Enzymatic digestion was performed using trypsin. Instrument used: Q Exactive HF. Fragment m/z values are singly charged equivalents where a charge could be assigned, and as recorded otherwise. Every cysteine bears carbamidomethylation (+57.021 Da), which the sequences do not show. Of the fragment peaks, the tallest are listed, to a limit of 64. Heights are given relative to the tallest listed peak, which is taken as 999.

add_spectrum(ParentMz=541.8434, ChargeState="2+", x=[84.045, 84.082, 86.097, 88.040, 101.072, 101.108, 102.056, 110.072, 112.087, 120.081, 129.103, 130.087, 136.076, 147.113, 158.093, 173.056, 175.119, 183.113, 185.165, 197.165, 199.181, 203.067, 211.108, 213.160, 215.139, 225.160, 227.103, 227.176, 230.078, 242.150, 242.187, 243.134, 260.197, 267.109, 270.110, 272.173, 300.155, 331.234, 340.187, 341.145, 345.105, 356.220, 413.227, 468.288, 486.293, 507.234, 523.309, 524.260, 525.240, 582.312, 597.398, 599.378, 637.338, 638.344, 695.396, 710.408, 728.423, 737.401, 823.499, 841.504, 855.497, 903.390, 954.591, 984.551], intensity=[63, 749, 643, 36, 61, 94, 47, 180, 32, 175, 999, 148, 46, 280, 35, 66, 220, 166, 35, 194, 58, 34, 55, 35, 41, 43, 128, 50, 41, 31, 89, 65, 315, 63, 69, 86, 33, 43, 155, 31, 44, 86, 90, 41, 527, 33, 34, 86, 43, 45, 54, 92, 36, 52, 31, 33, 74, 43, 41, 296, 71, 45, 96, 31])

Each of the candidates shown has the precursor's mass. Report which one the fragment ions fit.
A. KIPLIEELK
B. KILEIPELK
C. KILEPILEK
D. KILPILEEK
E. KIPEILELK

B fits best. Matched ions (b and y): 6 for A, 10 for B, 6 for C, 5 for D and 7 for E.

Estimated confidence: 0.99
Identified fragments: imm(E-18) = 84.05 | imm(K-17) = 84.08 | imm(L/I) = 86.10 | a1 = 101.11 | imm(E) = 102.06 | y1-18 = 129.10 | y1-17 = 130.09 | y1 = 147.11 | b2-17 = 225.16 | b2 = 242.19 | y2 = 260.20 | int EIP = 340.19 | int ILE = 356.22 | y4-18 = 468.29 | y4 = 486.29 | b5 = 597.40 | y5 = 599.38 | y6-18 = 710.41 | y6 = 728.42 | b7 = 823.50 | y7 = 841.50 | y8 = 954.59